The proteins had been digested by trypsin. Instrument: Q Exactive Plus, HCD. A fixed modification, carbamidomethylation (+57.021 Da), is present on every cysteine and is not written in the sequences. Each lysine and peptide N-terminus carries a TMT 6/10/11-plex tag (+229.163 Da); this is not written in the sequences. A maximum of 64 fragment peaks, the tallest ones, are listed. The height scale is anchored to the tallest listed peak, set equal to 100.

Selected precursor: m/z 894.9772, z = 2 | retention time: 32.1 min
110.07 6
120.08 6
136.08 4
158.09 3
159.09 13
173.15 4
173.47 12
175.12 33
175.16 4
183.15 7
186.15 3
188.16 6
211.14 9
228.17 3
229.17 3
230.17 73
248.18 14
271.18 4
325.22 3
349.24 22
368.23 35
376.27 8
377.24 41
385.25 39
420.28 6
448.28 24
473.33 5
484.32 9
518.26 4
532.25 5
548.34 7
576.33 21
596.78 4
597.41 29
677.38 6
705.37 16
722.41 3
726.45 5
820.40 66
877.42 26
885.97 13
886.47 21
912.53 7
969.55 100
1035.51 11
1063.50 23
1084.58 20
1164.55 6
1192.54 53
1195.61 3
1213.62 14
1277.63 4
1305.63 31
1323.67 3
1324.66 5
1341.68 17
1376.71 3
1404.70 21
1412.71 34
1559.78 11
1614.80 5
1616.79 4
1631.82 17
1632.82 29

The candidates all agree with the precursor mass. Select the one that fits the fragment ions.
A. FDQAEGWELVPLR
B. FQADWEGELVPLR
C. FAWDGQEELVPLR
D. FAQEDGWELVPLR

Which one? D, FAQEDGWELVPLR. Compare the matched b and y ions: 15 for A, 14 for B, 13 for C and 21 for D.

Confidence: 99%
Assigned peaks:
* 969.55 = y8
* 230.17 = intact tag
* 820.40 = b5
* 1192.54 = b8
* 377.24 = b1
* 385.25 = y3
* 368.23 = y3-17
* 1412.71 = y12
* 175.12 = y1
* 1305.63 = b9
* 597.41 = y5
* 877.42 = b6
* 448.28 = b2
* 1063.50 = b7
* 349.24 = a1
* 1404.70 = b10
* 886.47 = parent-17^2+
* 576.33 = b3
* 1084.58 = y9
* 1341.68 = y11
* 705.37 = b4
* 1213.62 = y10
* 885.97 = parent-18^2+
* 159.09 = Imm-W
* 1035.51 = a7
* 211.14 = int PL
* 484.32 = y4
* 183.15 = int PL-28
* 548.34 = a3
* 912.53 = y7
* 120.08 = Imm-F
* 420.28 = a2
* 1164.55 = a8
* 677.38 = a4
* 1324.66 = y11-17
* 726.45 = y6
* 1277.63 = a9
* 271.18 = y2-17
* 1376.71 = a10
* 1323.67 = y11-18
* 1195.61 = y10-18
* 158.09 = y1-17